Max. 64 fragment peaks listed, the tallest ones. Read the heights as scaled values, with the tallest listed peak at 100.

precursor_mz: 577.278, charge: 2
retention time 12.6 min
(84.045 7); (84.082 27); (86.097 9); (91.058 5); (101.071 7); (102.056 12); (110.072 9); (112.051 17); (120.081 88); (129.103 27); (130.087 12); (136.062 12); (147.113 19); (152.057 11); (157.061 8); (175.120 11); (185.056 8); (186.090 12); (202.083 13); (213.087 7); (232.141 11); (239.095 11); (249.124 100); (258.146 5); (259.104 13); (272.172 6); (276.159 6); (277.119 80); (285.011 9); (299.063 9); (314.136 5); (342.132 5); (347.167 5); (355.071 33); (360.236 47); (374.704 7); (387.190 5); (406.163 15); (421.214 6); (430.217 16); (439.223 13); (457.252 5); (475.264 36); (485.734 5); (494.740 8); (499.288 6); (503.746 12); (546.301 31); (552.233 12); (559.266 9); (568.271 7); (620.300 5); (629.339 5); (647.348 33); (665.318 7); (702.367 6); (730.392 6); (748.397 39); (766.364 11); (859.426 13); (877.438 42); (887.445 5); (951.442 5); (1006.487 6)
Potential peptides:
1) FEETTADGRK, 99%
Calculated mass: 1152.5411 Da
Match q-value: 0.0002
Species: Homo sapiens
Order not shown by the fragments: G8-R9
Explained peaks:
(84.045 7) = imm. E-H2O; (84.082 27) = imm. K-NH3; (86.097 9) = n/a; (91.058 5) = n/a; (101.071 7) = n/a; (102.056 12) = imm. E; (110.072 9) = n/a; (112.051 17) = n/a; (120.081 88) = imm. F; (129.103 27) = y(1)-H2O; (130.087 12) = y(1)-NH3; (136.062 12) = n/a; (147.113 19) = y(1); (152.057 11) = n/a; (157.061 8) = n/a; (175.120 11) = n/a; (185.056 8) = n/a; (186.090 12) = n/a; (202.083 13) = n/a; (213.087 7) = n/a; (232.141 11) = n/a; (239.095 11) = n/a; (249.124 100) = a(2); (258.146 5) = n/a; (259.104 13) = n/a; (272.172 6) = n/a; (276.159 6) = n/a; (277.119 80) = b(2); (285.011 9) = n/a; (299.063 9) = n/a; (314.136 5) = n/a; (342.132 5) = n/a; (347.167 5) = n/a; (355.071 33) = n/a; (360.236 47) = y(3); (374.704 7) = y(7)++; (387.190 5) = n/a; (406.163 15) = b(3); (421.214 6) = n/a; (430.217 16) = y(8)-H2O++; (439.223 13) = y(8)++; (457.252 5) = y(4)-H2O; (475.264 36) = y(4); (485.734 5) = n/a; (494.740 8) = y(9)-H2O++; (499.288 6) = n/a; (503.746 12) = y(9)++; (546.301 31) = y(5); (552.233 12) = n/a; (559.266 9) = n/a; (568.271 7) = prec-H2O++; (620.300 5) = n/a; (629.339 5) = y(6)-H2O; (647.348 33) = y(6); (665.318 7) = n/a; (702.367 6) = n/a; (730.392 6) = y(7)-H2O; (748.397 39) = y(7); (766.364 11) = n/a; (859.426 13) = y(8)-H2O; (877.438 42) = y(8); (887.445 5) = n/a; (951.442 5) = n/a; (1006.487 6) = y(9)

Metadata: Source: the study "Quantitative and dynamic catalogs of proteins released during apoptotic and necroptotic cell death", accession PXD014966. The sample derives from Homo sapiens. Recorded for this sample: treatment: vehicle (DMSO); time: 7 h; method: label-free. Enzyme used for proteolysis: trypsin. Dissociation method: HCD.